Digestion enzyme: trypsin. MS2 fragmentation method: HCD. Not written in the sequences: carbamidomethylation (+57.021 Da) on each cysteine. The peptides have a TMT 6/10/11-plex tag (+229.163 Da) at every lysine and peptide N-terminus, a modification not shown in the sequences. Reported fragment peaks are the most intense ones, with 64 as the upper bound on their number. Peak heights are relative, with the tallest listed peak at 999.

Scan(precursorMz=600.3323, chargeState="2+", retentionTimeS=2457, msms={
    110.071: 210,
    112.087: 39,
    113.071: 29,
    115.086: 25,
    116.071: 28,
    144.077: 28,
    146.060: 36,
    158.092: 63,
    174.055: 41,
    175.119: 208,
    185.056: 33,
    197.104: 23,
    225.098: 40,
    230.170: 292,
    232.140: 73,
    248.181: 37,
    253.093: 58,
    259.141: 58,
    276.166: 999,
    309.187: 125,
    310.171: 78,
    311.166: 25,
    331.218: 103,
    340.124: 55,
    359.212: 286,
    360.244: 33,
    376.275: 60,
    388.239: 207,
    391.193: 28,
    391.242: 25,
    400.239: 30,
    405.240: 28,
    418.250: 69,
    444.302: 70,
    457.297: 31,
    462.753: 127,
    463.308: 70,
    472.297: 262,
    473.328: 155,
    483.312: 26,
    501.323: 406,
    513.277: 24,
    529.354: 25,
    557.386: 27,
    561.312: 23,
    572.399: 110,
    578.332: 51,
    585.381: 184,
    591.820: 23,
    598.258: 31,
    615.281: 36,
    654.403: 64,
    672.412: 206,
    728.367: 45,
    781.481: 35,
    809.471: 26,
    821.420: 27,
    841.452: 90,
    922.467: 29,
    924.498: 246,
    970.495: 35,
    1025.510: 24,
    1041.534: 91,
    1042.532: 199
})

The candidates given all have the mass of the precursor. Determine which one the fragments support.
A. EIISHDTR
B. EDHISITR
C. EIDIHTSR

A, EIISHDTR. The number of matched b and y ions is 15 for A, 7 for B and 6 for C.

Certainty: high, 99%
Assignments:
110.071,immonium H
112.087,immonium R-NH3
158.092,y1-NH3
175.119,y1
197.104,SH-CO internal
225.098,SH internal
230.170,tag ion
253.093,HD internal
259.141,y2-NH3
276.166,y2
331.218,a1
340.124,SHD internal
359.212,b1
391.193,y3
405.240,b5++
444.302,a2
462.753,b6++
472.297,b2
513.277,b7++
557.386,a3
585.381,b3
591.820,prec-NH3++
598.258,y5-NH3
615.281,y5
654.403,b4-H2O
672.412,b4
728.367,y6
781.481,a5
809.471,b5
841.452,y7
924.498,b6